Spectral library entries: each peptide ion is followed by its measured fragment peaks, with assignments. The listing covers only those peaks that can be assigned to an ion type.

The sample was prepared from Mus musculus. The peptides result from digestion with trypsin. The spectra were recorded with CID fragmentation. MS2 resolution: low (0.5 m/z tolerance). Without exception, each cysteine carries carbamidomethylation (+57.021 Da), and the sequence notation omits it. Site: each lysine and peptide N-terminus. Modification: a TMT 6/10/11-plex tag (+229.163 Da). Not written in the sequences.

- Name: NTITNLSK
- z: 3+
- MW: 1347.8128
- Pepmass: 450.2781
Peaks
376.18  48 [y1]
377.17  12 [y1 iso1]
396.22  9 [y5^2+]
463.15  100 [y2]
464.19  33 [y2 iso1]
487.43  81 [b7^2+]
558.12  9 [b3]
Confidence: 0.99

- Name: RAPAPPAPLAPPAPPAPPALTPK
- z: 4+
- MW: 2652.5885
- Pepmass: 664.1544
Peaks
376.12  3 [y1]
467.79  10 [y7-18^2+]
473.33  21 [y2]
476.76  75 [y7^2+]
574.11  6 [y3]
609.19  29 [y10^2+]
718.93  59 [b13^2+]
851.50  100 [b16^2+]
855.24  2 [y6]
952.31  5 [y7]
953.45  2 [y7 iso1]
Confidence: 0.98

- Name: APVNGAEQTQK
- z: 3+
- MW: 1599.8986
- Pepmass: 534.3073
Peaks
376.19  11 [y1]
434.58  6 [b7^2+]
495.58  2 [y7^2+]
498.71  5 [b8^2+]
504.18  10 [y2]
505.27  2 [y2 iso1]
528.33  100 [prec-18^3+]
540.30  4 [b9-18^2+]
549.22  22 [b9^2+]
604.24  3 [b10-18^2+]
605.26  5 [y3]
613.21  7 [b10^2+]
Confidence: 0.99